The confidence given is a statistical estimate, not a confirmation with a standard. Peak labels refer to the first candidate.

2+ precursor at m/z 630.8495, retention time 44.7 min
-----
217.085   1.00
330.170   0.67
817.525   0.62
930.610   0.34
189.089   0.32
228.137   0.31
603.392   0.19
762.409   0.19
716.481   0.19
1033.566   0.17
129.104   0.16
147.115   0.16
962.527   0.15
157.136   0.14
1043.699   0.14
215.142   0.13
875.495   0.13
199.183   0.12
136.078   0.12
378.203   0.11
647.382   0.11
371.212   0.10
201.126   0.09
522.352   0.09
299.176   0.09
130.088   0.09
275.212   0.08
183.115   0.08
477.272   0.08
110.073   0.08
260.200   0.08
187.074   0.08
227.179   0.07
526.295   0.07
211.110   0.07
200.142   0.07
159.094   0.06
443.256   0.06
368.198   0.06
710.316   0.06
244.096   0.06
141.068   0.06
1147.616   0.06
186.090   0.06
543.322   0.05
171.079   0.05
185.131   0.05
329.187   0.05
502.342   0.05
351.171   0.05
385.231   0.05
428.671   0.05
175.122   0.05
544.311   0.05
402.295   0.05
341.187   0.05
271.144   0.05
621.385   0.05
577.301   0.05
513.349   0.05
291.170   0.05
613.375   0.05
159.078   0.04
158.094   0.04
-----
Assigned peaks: 147.115 -> y1; 291.170 -> y3; 378.203 -> y4; 477.272 -> y5; 647.382 -> y7; 762.409 -> y8; 875.495 -> y9; 962.527 -> y10; 1033.566 -> y11; 1147.616 -> y12; 228.137 -> b2; 299.176 -> b3; 129.104 -> y1-18; 130.088 -> y1-17; 211.110 -> b2-17; 368.198 -> b4-18; 200.142 -> a2
Shortlist:
1) INASIDGIVSSGK (confidence 99%)
PTMs: none
Elemental formula: C53H93N15O20
Mass error: +9.8 ppm
Explained intensity: 25%
Bond coverage: 10 of 12
Precursor neutral mass: 1259.684 Da
Likely interfering peptide: SELLTITNLKK (2+), giving 217.085 -> b2; 275.212 -> y2; 330.170 -> b3; 443.256 -> b4; 502.342 -> y4; 603.392 -> y5; 716.481 -> y6; 817.525 -> y7; 930.610 -> y8; 1043.699 -> y9

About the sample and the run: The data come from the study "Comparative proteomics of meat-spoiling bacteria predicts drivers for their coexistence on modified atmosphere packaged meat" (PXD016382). Recorded for this sample: material: bacterial cells; medium: meat simulation medium; time: exponential growth phase. The protein sample was treated with trypsin for digestion. The peptide ions were fragmented by HCD; the mass spectrometer was Q Exactive HF-X.